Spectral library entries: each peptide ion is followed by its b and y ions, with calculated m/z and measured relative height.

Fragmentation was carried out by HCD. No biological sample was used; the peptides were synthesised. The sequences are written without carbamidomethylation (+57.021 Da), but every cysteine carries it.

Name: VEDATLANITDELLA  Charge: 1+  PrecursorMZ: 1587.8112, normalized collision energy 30
516.230   36 "b5"
629.314   66 "b6"
700.351   86 "b7"
814.394   65 "b8"
927.478   100 "b9"

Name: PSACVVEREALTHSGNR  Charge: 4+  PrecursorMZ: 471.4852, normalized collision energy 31
175.119   44 "y1"
185.092   30 "b2"
285.641   30 "y5++"
336.165   15 "y6++"
346.183   26 "y3"
433.215   100 "y4"
484.242   11 "b13+++"
514.745   8 "b9++"
515.228   9 "b5"
543.271   33 "y14+++"
550.264   19 "b10++"
566.950   23 "y15+++"
570.274   39 "b16+++"
570.274   39 "y5"
595.960   38 "y16+++"
606.806   9 "b11++"
635.318   16 "y11++"
657.330   9 "b12++"
671.322   21 "y6"
684.853   52 "y12++"
734.387   43 "y13++"
784.406   6 "y7"
814.402   61 "y14++"

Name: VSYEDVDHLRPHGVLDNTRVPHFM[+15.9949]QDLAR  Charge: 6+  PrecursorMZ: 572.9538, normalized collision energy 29
175.119   19 "y1"
187.108   83 "b2"
246.156   3 "y2"
359.240   32 "y3"
375.184   12 "y6++"
448.718   61 "y7++"
474.267   10 "y4"
479.214   5 "b4"
534.272   49 "y13+++"
565.774   3 "y9++"
602.326   43 "y5"
610.309   15 "y15+++"
643.332   28 "y16+++"
662.339   18 "y17+++"
708.025   5 "y18+++"
735.366   34 "b19+++"
740.376   100 "y19+++"
749.361   21 "y6"
768.389   27 "b20+++"
792.410   8 "y20+++"
800.904   8 "y13++"
830.104   11 "y21+++"
858.418   9 "y14++"
914.133   8 "y23+++"
914.960   7 "y15++"

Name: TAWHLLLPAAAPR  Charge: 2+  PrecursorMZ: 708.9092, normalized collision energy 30
173.092   4 "b2"
175.119   7 "y1"
272.172   6 "y2"
343.209   2 "y3"
359.171   5 "b3"
485.283   2 "y5"
496.230   35 "b4"
529.827   24 "y10++"
582.336   100 "y6"
609.314   40 "b5"
622.867   2 "y11++"
695.420   49 "y7"
722.398   20 "b6"
808.504   72 "y8"
835.482   11 "b7"
921.588   48 "y9"
1058.647   9 "y10"

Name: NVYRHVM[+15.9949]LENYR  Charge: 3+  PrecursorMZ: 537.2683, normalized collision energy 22
175.119   2 "y1"
214.119   14 "b2"
335.675   3 "b5++"
385.209   11 "b6++"
421.197   2 "y6++"
458.727   14 "b7++"
470.731   13 "y7++"
515.269   5 "b8++"
533.283   2 "b4"
539.261   3 "y8++"
579.790   4 "b9++"
581.268   6 "y4"
617.311   8 "y9++"
636.811   2 "b10++"
670.342   14 "b5"
694.352   12 "y5"
698.843   100 "y10++"
718.343   2 "b11++"
748.377   5 "y11++"
769.410   2 "b6"
841.387   7 "y6"

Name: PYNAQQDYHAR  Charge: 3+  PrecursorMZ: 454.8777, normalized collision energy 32
175.119   100 "y1"
192.111   6 "y3++"
246.156   13 "y2"
261.123   14 "b2"
273.643   15 "y4++"
383.215   19 "y3"
494.733   9 "y8++"
546.278   23 "y4"
551.755   13 "y9++"
574.262   11 "b5"
633.286   17 "y10++"
661.305   29 "y5"
789.364   21 "y6"
917.422   8 "y7"
988.460   7 "y8"

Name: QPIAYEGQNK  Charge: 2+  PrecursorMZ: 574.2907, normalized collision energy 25
147.113   7 "y1"
226.119   5 "b2"
261.156   13 "y2"
339.203   4 "b3"
369.674   4 "y6++"
389.214   2 "y3"
405.193   6 "y7++"
410.240   1 "b4"
446.236   48 "y4"
461.735   19 "y8++"
510.261   8 "y9++"
573.303   1 "b5"
575.278   100 "y5"
738.342   91 "y6"
759.367   1 "b7"
809.379   67 "y7"
887.426   1 "b8"
922.463   27 "y8"
1001.469   1 "b9"
1019.516   1 "y9"

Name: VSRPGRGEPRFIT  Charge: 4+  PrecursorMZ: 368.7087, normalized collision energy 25
120.066   6 "y1"
172.108   1 "b3++"
187.108   1 "b2"
280.488   1 "b8+++"
317.190   1 "y5++"
343.209   1 "b3"
364.872   7 "b10+++"
377.209   1 "y10+++"
410.222   1 "y7++"
413.895   12 "b11+++"
420.228   3 "b8++"
429.242   2 "y11+++"
451.590   23 "b12+++"
458.253   100 "y12+++"
546.805   1 "b10++"
565.309   2 "y10++"
620.339   1 "b11++"
633.372   1 "y5"
819.436   1 "y7"

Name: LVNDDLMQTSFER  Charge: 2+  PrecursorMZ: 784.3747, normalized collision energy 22
175.119   10 "y1"
213.160   39 "b2"
304.162   9 "y2"
327.203   12 "b3"
442.230   15 "b4"
451.230   13 "y3"
538.262   27 "y4"
557.257   18 "b5"
639.310   55 "y5"
670.341   12 "b6"
678.298   61 "y11++"
727.833   17 "y12++"
767.368   66 "y6"
801.381   14 "b7"
898.409   77 "y7"
929.440   12 "b8"
1011.493   26 "y8"
1126.520   26 "y9"
1241.547   30 "y10"
1355.590   100 "y11"

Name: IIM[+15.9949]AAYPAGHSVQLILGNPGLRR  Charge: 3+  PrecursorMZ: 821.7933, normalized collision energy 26
175.119   2 "y1"
227.175   7 "b2"
374.211   12 "b3"
445.248   4 "b4"
516.285   13 "b5"
679.348   7 "b6"
893.016   100 "y17++"
974.547   34 "y18++"
1010.066   28 "y19++"
1045.584   26 "y20++"
1119.102   16 "y21++"

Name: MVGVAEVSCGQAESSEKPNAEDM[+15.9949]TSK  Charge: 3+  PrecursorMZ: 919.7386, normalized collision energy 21
231.116   20 "b2"
288.138   22 "b3"
387.206   31 "b4"
458.243   7 "b5"
504.719   7 "y9++"
587.286   14 "b6"
686.354   15 "b7"
720.320   7 "y13++"
911.378   6 "y8"
912.899   22 "y17++"
992.915   19 "y18++"
1008.430   9 "y9"
1036.431   81 "y19++"
1085.965   35 "y20++"
1150.486   46 "y21++"
1186.005   100 "y22++"
1235.539   8 "y23++"
1264.050   49 "y24++"

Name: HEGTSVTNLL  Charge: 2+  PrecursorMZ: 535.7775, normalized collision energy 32
132.102   11 "y1"
245.186   15 "y2"
267.109   14 "b2"
324.130   2 "b3"
356.667   7 "b7++"
359.229   1 "y3"
413.688   4 "b8++"
425.178   7 "b4"
470.230   9 "b9++"
512.210   32 "b5"
611.278   45 "b6"
712.326   23 "b7"
826.369   100 "b8"
939.453   11 "b9"

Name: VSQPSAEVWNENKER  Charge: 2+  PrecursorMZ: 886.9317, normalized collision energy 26
175.119   4 "y1"
546.299   4 "y4"
699.331   4 "b7"
729.852   100 "y12++"
789.385   6 "y6"
793.882   11 "y13++"
798.399   6 "b8"
837.398   13 "y14++"
975.464   17 "y7"
1074.533   12 "y8"
1203.575   8 "y9"
1361.644   4 "y11"
1458.697   44 "y12"